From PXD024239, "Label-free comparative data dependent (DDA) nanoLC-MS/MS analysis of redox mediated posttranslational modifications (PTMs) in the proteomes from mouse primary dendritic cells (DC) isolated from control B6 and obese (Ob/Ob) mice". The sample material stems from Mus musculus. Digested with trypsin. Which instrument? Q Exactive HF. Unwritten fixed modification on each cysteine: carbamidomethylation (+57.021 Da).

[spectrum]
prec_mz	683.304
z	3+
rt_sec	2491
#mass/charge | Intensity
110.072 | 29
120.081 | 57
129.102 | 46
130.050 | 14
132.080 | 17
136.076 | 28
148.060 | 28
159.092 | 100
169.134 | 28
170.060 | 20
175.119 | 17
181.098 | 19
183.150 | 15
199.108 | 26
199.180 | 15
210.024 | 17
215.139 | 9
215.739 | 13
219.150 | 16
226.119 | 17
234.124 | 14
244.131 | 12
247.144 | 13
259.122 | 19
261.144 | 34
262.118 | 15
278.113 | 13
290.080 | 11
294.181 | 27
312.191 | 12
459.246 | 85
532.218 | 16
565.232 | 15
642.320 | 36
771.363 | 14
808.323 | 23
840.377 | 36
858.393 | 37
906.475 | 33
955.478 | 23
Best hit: FVIHCNSPVWGADKCEE
ID confidence: 90%
Could also be: none in contention
Mods: only the fixed ones; Chemical formula: C89H130N24O28S2; Theoretical neutral mass: 2046.8928 Da; Protein: Core histone macro-H2A.1 (Macroh2a1, Q9QZQ8); Position in protein: 269-285; Observed mass: 2046.890 Da
Assignments:
159.09	immonium W
120.08	immonium F
858.39	b7
840.38	b7-H2O
110.07	immonium H
148.06	y1
808.32	y7
219.15	a2
565.23	y4
771.36	b6
130.05	y1-H2O
247.14	b2